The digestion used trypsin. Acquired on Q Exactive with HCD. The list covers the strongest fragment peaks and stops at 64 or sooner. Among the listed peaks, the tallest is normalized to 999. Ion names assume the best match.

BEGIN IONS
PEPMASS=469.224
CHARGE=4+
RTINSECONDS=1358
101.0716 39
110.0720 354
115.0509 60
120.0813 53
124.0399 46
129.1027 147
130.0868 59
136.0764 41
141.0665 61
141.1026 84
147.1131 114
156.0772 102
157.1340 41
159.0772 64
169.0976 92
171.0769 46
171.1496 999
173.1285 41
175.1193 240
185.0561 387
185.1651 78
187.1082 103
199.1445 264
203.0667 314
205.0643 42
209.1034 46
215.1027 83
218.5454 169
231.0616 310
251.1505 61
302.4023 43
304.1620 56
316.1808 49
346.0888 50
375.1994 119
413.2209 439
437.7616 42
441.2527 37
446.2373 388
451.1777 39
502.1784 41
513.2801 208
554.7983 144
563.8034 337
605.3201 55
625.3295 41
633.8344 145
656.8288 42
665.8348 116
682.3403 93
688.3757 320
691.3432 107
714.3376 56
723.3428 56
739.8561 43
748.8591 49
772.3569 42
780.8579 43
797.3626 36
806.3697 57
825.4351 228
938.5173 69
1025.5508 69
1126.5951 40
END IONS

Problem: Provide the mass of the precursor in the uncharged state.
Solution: 1872.867 Da, i.e. (m/z − 1.00728) × 4.

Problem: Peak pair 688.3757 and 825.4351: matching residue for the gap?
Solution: A residue mass of 137.0589, that of histidine (H), matches the observed gap of 137.0594.

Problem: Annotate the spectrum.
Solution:
- y(1) +R, 175.1193
- y(2) +E, 304.1620
- y(3) +A, 375.1994
- y(4) +A, 446.2373
- y(5) +K(+114.04), 688.3757
- y(6) +H, 825.4351
- y(6)++, 413.2209
- y(7) +L, 938.5173
- y(8) +S, 1025.5508
- y(8)++, 513.2801
- y(9) +T, 1126.5951
- y(9)++, 563.8034
- y(11)++ +GM(+15.99), 665.8348
- y(12)++ +D, 723.3428
- y(13)++ +D, 780.8579
- b(2) +VV, 199.1445
- y(9)-H2O++, 554.7983
- y(11)-CH4SO++, 633.8344
- y(11)-H2O++, 656.8288
- y(12)-CH4SO++, 691.3432
- y(12)-H2O++, 714.3376
- y(13)-CH4SO++, 748.8591
- a(2), 171.1496
- int VD-CO, 187.1082
- int DD-CO, 203.0667
- int GM(+15.99), 205.0643
- int VD, 215.1027
- int DD, 231.0616
- int LH, 251.1505
- int DDD, 346.0888
- imm H, 110.0720

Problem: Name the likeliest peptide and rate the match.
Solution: VVDDDGM(+15.99)TSLHK(+114.04)AAER
Certainty: near certain